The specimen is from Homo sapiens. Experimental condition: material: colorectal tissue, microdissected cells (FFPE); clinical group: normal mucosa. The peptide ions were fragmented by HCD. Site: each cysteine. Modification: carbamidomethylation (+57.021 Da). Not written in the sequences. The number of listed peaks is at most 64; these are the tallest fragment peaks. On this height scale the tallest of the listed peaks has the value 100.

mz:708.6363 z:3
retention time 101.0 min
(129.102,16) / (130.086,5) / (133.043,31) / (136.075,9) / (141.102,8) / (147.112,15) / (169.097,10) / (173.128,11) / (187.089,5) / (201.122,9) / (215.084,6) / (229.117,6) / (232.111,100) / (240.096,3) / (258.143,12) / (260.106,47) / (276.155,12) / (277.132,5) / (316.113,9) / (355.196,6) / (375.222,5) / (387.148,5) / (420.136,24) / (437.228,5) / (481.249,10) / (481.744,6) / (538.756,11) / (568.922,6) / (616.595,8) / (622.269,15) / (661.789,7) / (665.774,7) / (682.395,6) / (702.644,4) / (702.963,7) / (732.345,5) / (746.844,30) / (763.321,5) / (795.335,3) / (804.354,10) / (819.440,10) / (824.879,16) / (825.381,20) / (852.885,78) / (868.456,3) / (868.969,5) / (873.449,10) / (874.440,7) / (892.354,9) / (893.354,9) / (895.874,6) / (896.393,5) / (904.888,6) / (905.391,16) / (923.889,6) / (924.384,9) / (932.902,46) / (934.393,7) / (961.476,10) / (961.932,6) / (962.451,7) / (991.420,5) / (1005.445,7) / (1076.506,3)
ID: CVCPDGLMDDGRGGCVVEK
Match confidence: 99%
Elemental formula: C83H138N26O31S4 | Theoretical neutral mass: 2122.8904 Da | Mass error: -1.6 ppm | Matched intensity: 65% | Cleavages seen: 10 of 18 | From protein: Mucin-2 (MUC2, Q02817) | Observed mass: 2122.887 Da
Peaks accounted for:
129.102	y1-H2O
130.086	y1-NH3
133.043	a1
147.112	y1
201.122	int(VE-CO)
229.117	int(VE)
232.111	a2
258.143	y2-H2O
260.106	b2
276.155	y2
375.222	y3
420.136	b3
481.249	y9++
538.756	y10++
568.922	y16+++
622.269	y17+++
661.789	y12++
702.963	precursor-NH3+++
746.844	y14++
804.354	y15++
852.885	y16++
923.889	y17-H2O++
924.384	y17-NH3++
932.902	y17++
961.476	y9
1076.506	y10